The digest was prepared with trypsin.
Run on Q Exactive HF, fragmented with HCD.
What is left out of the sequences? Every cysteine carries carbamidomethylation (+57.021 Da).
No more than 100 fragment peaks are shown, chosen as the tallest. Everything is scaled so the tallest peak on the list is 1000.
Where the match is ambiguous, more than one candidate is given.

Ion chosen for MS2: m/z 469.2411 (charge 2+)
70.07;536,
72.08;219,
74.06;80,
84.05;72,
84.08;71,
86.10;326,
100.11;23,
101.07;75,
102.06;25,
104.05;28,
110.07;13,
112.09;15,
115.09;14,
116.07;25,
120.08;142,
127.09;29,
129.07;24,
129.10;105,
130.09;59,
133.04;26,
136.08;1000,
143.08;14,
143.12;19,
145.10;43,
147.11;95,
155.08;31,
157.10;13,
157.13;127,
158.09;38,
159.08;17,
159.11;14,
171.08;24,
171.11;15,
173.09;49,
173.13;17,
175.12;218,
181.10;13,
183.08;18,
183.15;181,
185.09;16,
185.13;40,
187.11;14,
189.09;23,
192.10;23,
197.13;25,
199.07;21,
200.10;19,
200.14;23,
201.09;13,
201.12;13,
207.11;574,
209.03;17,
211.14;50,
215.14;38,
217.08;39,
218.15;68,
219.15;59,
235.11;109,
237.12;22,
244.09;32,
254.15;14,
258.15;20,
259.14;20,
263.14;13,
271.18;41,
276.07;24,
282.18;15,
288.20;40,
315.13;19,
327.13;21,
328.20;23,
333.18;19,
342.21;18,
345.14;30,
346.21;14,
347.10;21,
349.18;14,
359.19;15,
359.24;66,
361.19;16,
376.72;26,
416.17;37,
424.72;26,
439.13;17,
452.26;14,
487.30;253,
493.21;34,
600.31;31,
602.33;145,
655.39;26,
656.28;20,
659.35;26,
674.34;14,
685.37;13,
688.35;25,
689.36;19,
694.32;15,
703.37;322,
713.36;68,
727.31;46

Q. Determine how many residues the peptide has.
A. Number of residues: 8.

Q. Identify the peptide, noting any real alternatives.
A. AYTDQAIR (very strong, 99%)

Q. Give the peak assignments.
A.
T immonium 74.06
Q-NH3 immonium 84.05
L/I immonium 86.10
Q immonium 101.07
R-NH3 immonium 112.09
Y immonium 136.08
AI-CO internal 157.13
y1-NH3 158.09
y1 175.12
AI internal 185.13
TD-CO internal 189.09
TD-H2O internal 199.07
QA internal 200.10
a2 207.11
TD internal 217.08
b2 235.11
DQ internal 244.09
y2-NH3 271.18
y2 288.20
DQA internal 315.13
TDQ-H2O internal 327.13
y3-NH3 342.21
TDQ internal 345.14
y3 359.24
y7-H2O 2+ 424.72
y4 487.30
y5 602.33
y6-H2O 685.37
y6 703.37